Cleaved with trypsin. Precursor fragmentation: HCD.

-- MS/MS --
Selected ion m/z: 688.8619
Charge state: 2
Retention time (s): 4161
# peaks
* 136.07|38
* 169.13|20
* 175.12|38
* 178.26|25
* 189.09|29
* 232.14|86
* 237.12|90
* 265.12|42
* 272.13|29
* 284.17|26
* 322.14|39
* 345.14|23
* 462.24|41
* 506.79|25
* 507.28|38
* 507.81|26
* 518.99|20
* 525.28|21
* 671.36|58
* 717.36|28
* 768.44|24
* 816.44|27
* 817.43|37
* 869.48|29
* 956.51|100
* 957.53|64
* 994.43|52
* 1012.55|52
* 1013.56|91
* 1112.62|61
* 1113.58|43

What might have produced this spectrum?
TYGVSTTEIIHR
Probability: 99%

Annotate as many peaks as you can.
956.51 [y8], 237.12 [a2], 1112.62 [y10], 265.12 [b2], 322.14 [b3], 136.07 [Y immonium], 175.12 [y1], 869.48 [y7], 768.44 [y6]